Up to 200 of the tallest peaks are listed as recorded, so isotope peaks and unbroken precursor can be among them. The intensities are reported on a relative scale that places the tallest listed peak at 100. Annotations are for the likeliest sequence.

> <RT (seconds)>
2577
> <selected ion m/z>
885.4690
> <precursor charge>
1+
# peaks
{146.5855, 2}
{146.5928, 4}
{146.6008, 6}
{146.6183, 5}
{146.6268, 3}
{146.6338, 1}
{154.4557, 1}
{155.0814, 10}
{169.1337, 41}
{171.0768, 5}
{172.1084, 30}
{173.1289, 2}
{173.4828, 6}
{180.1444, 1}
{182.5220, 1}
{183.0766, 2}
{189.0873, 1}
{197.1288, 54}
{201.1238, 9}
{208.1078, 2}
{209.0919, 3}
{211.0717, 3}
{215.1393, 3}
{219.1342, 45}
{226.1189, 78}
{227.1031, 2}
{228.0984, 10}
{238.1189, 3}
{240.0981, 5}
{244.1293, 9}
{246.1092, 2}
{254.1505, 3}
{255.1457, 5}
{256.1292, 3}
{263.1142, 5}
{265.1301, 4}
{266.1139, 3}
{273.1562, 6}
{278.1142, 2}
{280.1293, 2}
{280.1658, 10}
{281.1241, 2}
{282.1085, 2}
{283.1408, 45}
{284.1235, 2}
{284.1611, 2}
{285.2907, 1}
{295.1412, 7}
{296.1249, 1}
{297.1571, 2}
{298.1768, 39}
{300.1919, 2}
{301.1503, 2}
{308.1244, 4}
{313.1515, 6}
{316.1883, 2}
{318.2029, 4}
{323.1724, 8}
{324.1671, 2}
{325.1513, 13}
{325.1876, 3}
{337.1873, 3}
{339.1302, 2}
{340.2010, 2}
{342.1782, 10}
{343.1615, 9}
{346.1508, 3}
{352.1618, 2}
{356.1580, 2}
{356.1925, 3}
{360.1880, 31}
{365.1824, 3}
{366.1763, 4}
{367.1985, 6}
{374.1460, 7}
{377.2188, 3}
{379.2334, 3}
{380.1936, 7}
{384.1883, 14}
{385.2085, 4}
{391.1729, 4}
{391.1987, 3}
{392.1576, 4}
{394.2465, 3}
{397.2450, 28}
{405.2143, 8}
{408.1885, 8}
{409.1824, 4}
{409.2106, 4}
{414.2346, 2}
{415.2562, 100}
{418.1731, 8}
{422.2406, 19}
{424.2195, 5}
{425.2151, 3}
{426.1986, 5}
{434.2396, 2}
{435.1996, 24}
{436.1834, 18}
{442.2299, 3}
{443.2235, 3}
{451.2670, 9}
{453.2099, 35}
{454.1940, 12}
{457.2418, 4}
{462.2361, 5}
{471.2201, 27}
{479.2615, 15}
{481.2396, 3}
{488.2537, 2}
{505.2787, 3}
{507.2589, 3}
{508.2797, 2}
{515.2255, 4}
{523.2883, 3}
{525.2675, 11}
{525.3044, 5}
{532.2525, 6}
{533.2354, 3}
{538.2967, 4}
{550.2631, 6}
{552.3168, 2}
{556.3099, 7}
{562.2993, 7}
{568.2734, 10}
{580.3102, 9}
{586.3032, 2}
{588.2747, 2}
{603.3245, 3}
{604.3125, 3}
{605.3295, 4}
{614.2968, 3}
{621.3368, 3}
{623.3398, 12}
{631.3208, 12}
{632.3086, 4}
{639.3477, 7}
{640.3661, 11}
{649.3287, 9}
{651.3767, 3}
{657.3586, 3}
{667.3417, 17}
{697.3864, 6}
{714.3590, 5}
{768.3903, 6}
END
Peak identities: 189.09 [b2] | 201.12 [y2-H2O] | 219.13 [y2] | 238.12 [internal TGP-H2O] | 246.11 [b3] | 256.13 [internal TGP] | 280.17 [internal PVT-H2O] | 283.14 [internal GPQ] | 298.18 [internal PVT] | 300.19 [y3-H2O] | 318.20 [y3] | 323.17 [internal PQP] | 325.15 [b4-H2O] | 325.19 [internal QPV] | 343.16 [b4] | 380.19 [internal GPQP] | 384.19 [internal TGPQ] | 397.25 [y4-H2O] | 415.26 [y4] | 422.24 [internal PQPV] | 443.22 [a5] | 453.21 [b5-H2O] | 454.19 [b5-NH3] | 471.22 [b5] | 523.29 [internal PQPVT] | 525.30 [y5-H2O] | 550.26 [b6-H2O] | 568.27 [b6] | 623.34 [y6-NH3] | 639.35 [a7] | 640.37 [y6] | 649.33 [b7-H2O] | 667.34 [b7] | 697.39 [y7] | 768.39 [b8]
Likeliest peptide: STGPQPVTV
Assignment confidence: confident
Mods: none | Chemical formula: C38H64N10O14 | Calculated mass: 884.4603 Da | Precursor error: +1.6 ppm | Intensity explained: 43% | Backbone bonds with an ion: 7 of 8 | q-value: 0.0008 | From protein: AT-rich interactive domain-containing protein 2 (ARID2, Q68CP9) | Organism: Homo sapiens | Order not fixed by the main ion series: S1-T2

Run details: Biological source: Homo sapiens. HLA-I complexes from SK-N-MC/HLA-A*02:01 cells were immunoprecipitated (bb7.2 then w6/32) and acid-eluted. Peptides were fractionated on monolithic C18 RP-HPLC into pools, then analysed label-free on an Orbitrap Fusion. Recorded for this sample: run type: fraction series; strain: SK-N-MC expressing HLA-A*02:01; material: cells; health: Ewing sarcoma; treatment: untreated; extract: HLA class I peptides (bb7.2 immunoprecipitation); fraction: 1. Enzyme field: none; sample not digested. Acquisition instrument: Orbitrap Fusion.